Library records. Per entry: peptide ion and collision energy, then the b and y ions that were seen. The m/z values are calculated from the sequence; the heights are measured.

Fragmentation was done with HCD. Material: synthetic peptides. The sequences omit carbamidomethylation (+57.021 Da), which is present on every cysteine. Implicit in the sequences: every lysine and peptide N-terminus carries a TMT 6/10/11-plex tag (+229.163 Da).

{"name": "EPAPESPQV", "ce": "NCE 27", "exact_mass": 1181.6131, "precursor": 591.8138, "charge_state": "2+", "mz_array": [246.14, 343.20, 359.21, 430.23, 527.30, 624.36, 656.33, 753.40, 824.41, 840.43, 1065.54], "intensity_array": [0.040, 0.740, 0.090, 0.100, 0.330, 0.010, 0.050, 0.310, 0.020, 1.000, 0.030], "label": ["y2", "y3", "b1", "y4", "b3", "b4", "y6", "b5", "y8", "b6", "b8"]}

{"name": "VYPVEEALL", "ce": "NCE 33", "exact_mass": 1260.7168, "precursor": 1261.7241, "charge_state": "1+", "mz_array": [329.24, 492.30, 589.35, 688.42, 770.43, 817.47, 933.49, 946.51, 1017.55, 1130.63], "intensity_array": [0.700, 1.000, 0.090, 0.220, 0.050, 0.260, 0.060, 0.360, 0.340, 0.180], "label": ["b1", "b2", "b3", "b4", "y7", "b5", "y8", "b6", "b7", "b8"]}

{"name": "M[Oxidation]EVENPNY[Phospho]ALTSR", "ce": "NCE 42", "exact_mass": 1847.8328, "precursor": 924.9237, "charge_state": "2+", "mz_array": [175.12, 262.15, 363.20, 377.21, 476.28, 501.23, 506.25, 547.32, 605.32, 734.36, 790.35, 848.40, 904.39, 1001.45, 1115.49, 1244.53, 1343.60, 1472.64], "intensity_array": [1.000, 0.560, 0.400, 0.130, 0.230, 0.060, 0.220, 0.260, 0.110, 0.110, 0.100, 0.310, 0.060, 0.630, 0.270, 0.060, 0.140, 0.040], "label": ["y1", "y2", "y3", "b1", "y4", "y8^2", "b2", "y5", "b3", "b4", "y6", "b5", "y7", "y8", "y9", "y10", "y11", "y12"]}

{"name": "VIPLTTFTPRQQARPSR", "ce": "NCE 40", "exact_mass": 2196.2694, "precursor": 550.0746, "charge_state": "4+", "mz_array": [175.12, 329.24, 359.20, 365.88, 421.73, 442.32, 448.58, 482.26, 515.30, 515.95, 548.31, 553.64, 585.99, 598.83, 623.69, 652.46, 672.37, 722.89, 773.42, 829.96, 854.55, 878.48, 935.03], "intensity_array": [0.140, 0.350, 0.110, 0.030, 0.010, 1.000, 0.010, 0.020, 0.010, 0.030, 0.040, 0.020, 0.140, 0.020, 0.020, 0.160, 0.040, 0.060, 0.100, 0.050, 0.020, 0.110, 0.010], "label": ["y1", "b1", "y3", "y9^3", "y7^2", "b2", "y11^3", "y12^3", "y4", "y13^3", "y9^2", "y14^3", "y15^3", "y10^2", "y16^3", "b4", "y11^2", "y12^2", "y13^2", "y14^2", "b6", "y15^2", "y16^2"]}

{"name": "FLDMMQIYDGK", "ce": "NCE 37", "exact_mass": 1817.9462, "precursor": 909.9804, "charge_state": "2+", "mz_array": [376.28, 377.24, 433.30, 490.32, 548.32, 605.35, 711.39, 736.39, 824.47, 867.43, 952.53, 995.49, 1083.57, 1108.57, 1214.61, 1271.64, 1329.64, 1386.66, 1442.72, 1443.68], "intensity_array": [0.120, 0.350, 1.000, 0.140, 0.170, 0.740, 0.260, 0.260, 0.130, 0.190, 0.070, 0.330, 0.060, 0.110, 0.110, 0.040, 0.050, 0.090, 0.030, 0.030], "label": ["y1", "b1", "y2", "b2", "y3", "b3", "y4", "b4", "y5", "b5", "y6", "b6", "y7", "b7", "y8", "b8", "y9", "b9", "y10", "b10"]}

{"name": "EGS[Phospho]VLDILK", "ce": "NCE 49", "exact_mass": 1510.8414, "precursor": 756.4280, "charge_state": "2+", "mz_array": [359.21, 376.28, 416.23, 489.36, 602.44, 717.47], "intensity_array": [0.870, 1.000, 0.520, 0.490, 0.350, 0.110], "label": ["b1", "y1", "b2", "y2", "y3", "y4"]}

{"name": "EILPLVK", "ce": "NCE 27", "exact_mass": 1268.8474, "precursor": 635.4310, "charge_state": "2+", "mz_array": [359.21, 376.28, 472.30, 475.34, 585.38, 588.43, 685.48, 795.52, 798.57, 894.59, 911.65], "intensity_array": [0.320, 0.270, 0.370, 0.120, 0.890, 0.030, 1.000, 0.080, 0.240, 0.120, 0.160], "label": ["b1", "y1", "b2", "y2", "b3", "y3", "y4", "b5", "y5", "b6", "y6"]}

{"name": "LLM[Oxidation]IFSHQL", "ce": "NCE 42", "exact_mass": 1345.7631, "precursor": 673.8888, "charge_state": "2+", "mz_array": [132.10, 260.16, 343.25, 397.22, 456.34, 484.25, 544.31, 603.37, 631.32, 716.46, 863.53, 950.56], "intensity_array": [0.122, 0.133, 0.745, 0.204, 1.000, 0.051, 0.020, 0.806, 0.031, 0.449, 0.214, 0.163], "label": ["y1", "y2", "b1", "y3", "b2", "y4", "b7^2", "b3", "y5", "b4", "b5", "b6"]}

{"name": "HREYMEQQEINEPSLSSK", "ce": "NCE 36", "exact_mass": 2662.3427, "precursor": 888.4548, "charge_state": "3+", "mz_array": [367.23, 376.28, 424.26, 463.31, 523.33, 538.26, 550.34, 602.29, 663.42, 666.32, 730.84, 750.46, 787.39, 815.44, 844.41, 847.51, 908.93, 946.48, 976.55, 1057.51, 1075.52, 1090.59, 1203.58, 1331.64, 1332.72, 1460.68, 1687.81], "intensity_array": [0.030, 0.180, 0.030, 0.270, 0.040, 0.160, 0.470, 0.280, 0.220, 0.560, 0.970, 0.280, 0.140, 0.040, 0.340, 1.000, 0.100, 0.040, 0.110, 0.040, 0.170, 0.170, 0.160, 0.060, 0.050, 0.160, 0.040], "label": ["b1", "y1", "y6^2", "y2", "b2", "b6^2", "y3", "b7^2", "y4", "b8^2", "b9^2", "y5", "b10^2", "b4", "b11^2", "y6", "b12^2", "b5", "y7", "b15^2", "b6", "y8", "b7", "b8", "y10", "b9", "b11"]}

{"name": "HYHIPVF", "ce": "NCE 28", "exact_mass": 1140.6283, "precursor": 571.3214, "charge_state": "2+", "mz_array": [166.09, 265.15, 362.21, 367.23, 390.72, 439.25, 475.29, 488.78, 530.29, 667.35, 780.44], "intensity_array": [0.010, 0.080, 0.880, 0.070, 0.320, 0.160, 0.080, 0.300, 0.090, 0.550, 1.000], "label": ["y1", "y2", "y3", "b1", "b4^2", "b5^2", "y4", "b6^2", "b2", "b3", "b4"]}

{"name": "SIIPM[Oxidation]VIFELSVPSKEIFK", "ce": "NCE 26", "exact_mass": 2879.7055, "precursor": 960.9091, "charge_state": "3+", "mz_array": [317.20, 376.28, 430.29, 523.34, 543.37, 561.87, 636.43, 653.91, 703.44, 746.96, 765.47, 787.46, 803.50, 868.02, 886.53, 941.56, 998.10, 999.61, 1047.63, 1058.63, 1121.15, 1122.73, 1123.15, 1146.68, 1169.68, 1179.69, 1209.76, 1226.22, 1253.23, 1275.72, 1282.76, 1306.81, 1388.81, 1405.88, 1475.84, 1492.91, 1574.91, 1606.00, 1735.04, 1882.11, 1995.19], "intensity_array": [0.090, 0.130, 0.290, 0.070, 0.980, 0.020, 0.060, 0.780, 0.130, 0.150, 0.060, 0.090, 0.170, 0.050, 0.180, 0.140, 0.090, 0.190, 0.040, 0.030, 0.010, 0.020, 0.050, 0.060, 0.550, 0.050, 0.040, 0.080, 0.040, 0.070, 0.030, 1.000, 0.040, 0.080, 0.040, 0.180, 0.030, 0.050, 0.030, 0.040, 0.020], "label": ["b1", "y1", "b2", "y2", "b3", "y5^2", "y3", "y7^2", "y8^2", "y9^2", "y4", "b5", "y10^2", "y11^2", "b6", "y12^2", "y13^2", "b7", "y14^2", "b15^2", "y15^2", "y5", "b16^2", "b8", "y16^2", "b17^2", "y6", "y17^2", "b18^2", "b9", "y18^2", "y7", "b10", "y8", "b11", "y9", "b12", "y10", "y11", "y12", "y13"]}